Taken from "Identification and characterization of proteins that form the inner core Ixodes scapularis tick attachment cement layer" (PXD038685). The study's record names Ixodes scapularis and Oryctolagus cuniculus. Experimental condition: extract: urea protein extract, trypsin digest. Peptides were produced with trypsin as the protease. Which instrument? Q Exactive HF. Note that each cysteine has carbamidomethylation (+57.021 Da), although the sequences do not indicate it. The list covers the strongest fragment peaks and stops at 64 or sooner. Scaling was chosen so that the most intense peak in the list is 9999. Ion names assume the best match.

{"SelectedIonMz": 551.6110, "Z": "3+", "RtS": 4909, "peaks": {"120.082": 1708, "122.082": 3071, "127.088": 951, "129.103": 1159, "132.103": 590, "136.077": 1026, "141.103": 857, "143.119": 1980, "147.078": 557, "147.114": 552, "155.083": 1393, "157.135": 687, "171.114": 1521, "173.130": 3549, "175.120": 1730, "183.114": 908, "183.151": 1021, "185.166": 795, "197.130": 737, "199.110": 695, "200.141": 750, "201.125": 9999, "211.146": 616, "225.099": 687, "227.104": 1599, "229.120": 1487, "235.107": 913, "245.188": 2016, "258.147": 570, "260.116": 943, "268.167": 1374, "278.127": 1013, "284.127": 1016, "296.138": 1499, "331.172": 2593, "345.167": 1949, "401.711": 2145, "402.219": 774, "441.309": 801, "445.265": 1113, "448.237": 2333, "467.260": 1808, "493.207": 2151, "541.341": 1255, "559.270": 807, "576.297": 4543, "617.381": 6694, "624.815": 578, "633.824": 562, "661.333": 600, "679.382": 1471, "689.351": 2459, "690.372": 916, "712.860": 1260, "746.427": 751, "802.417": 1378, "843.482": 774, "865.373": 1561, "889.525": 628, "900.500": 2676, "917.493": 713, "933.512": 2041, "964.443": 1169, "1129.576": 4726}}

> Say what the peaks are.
{"175.120": "y_1+ +R", "448.237": "y_3+ +CL", "576.297": "y_4+ +Q", "917.493": "y_7+ +EVL", "1129.576": "y_9+ +PD", "633.824": "y_10++ +H", "712.860": "y_12++ +AS", "229.120": "b_2+ +DL", "865.373": "b_8+", "964.443": "b_9+ +V", "559.270": "y_4-NH3+", "624.815": "y_10-H2O++", "201.125": "a_2+", "278.127": "internal ASH-H2O", "296.138": "internal ASH"}

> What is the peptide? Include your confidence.
DLASHPDEVLQCLR (prob. 99%)